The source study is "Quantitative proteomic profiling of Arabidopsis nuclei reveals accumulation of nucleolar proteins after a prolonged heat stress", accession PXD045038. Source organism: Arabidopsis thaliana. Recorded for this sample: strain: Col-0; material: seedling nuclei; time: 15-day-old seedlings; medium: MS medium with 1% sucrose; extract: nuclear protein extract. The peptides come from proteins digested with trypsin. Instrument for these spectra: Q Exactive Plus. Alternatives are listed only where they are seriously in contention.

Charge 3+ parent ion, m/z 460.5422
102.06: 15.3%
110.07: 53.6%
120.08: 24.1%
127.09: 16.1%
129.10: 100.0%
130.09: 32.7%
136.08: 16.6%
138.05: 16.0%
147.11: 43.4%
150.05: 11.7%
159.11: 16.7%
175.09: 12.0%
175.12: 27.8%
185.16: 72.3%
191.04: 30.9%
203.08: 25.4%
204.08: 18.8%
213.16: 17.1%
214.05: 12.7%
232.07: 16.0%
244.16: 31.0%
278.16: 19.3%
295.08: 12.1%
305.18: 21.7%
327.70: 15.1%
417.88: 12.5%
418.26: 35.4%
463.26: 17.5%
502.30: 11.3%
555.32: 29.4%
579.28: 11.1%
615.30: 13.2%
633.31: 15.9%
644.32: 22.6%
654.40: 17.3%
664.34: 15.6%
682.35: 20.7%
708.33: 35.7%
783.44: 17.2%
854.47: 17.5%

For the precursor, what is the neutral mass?
M = (m/z − 1.00728) × 3 = 1378.605 Da.

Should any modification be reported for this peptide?
The answer is yes: oxidation on M1, oxidation on M2 and carbamidomethylation on C3.

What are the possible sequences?
M[Oxidation]M[Oxidation]C[Carbamidomethyl]AAEVHLGTK
Match probability: 99%
Competing matches: none in contention

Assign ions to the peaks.
102.06: imm(E)
110.07: imm(H)
129.10: y1-H2O
130.09: y1-NH3
147.11: y1
278.16: y5(2+)
295.08: b2
305.18: y3
327.70: y6(2+)
418.26: y4
463.26: y9(2+)
555.32: y5
654.40: y6
783.44: y7
854.47: y8

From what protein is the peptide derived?
Small ribosomal subunit protein uS2z (RPSaA, Q08682), residues 21 to 32 (other genes whose proteins hold it: 1).

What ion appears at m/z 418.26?
You are looking at y4 at m/z 418.26, which corresponds to the last 4 residues (LGTK), charge 1+.